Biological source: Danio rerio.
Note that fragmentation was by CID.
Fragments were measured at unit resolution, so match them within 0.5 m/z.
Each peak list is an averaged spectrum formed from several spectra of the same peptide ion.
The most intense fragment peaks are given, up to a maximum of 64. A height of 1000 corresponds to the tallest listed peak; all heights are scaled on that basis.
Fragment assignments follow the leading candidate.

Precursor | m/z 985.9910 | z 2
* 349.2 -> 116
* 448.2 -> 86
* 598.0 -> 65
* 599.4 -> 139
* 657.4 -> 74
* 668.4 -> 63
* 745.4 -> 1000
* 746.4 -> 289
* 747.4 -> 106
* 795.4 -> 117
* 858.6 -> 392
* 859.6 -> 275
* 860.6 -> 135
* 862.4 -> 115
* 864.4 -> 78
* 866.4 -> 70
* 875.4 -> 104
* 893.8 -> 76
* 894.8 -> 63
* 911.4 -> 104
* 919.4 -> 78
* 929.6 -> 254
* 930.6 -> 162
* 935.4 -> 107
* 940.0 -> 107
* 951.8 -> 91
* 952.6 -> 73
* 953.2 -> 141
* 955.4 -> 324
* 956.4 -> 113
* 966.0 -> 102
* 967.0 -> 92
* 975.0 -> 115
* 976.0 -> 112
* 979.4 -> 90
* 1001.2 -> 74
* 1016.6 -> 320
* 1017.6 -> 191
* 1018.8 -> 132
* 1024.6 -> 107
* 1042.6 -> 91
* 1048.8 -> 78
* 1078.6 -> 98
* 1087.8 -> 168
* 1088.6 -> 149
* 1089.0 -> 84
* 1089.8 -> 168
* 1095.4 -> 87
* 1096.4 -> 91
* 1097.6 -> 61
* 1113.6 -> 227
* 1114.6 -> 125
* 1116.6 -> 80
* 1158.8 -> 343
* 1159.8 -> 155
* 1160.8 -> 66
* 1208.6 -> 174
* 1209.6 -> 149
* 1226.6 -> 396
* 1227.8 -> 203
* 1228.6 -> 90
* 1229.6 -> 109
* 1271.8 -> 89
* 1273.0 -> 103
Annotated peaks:
| m/z | ion |
|---|---|
| 349.2 | y3 +MAK |
| 448.2 | y4 +V |
| 745.4 | y7 +PSL |
| 858.6 | y8 +L |
| 929.6 | y9 +A |
| 1016.6 | y10 +S |
| 1087.8 | y11 +A |
| 1158.8 | y12 +A |
| 1271.8 | y13 +L |
| 955.4 | b9 |
| 1042.6 | b10 +S |
| 1113.6 | b11 +A |
| 1226.6 | b12 +L |
| 795.4 | b7-H2O |
| 866.4 | b8-H2O |
| 1208.6 | b12-H2O |
| 746.4 | y7 M+1 |
| 859.6 | y8 M+1 |
| 930.6 | y9 M+1 |
| 956.4 | b9 M+1 |
| 1017.6 | y10 M+1 |
| 1114.6 | b11 M+1 |
| 1159.8 | y12 M+1 |
| 1209.6 | b12-H2O M+1 |
Peptide matches:
* YAM(ox)C(cam)SALAASALPSLVMAK (confidence 0.99)
Molecular formula: C85H143N21O26S3; Monoisotopic mass: 1969.9675 Da; Intensity explained: 58%; Bonds covered: 9 of 18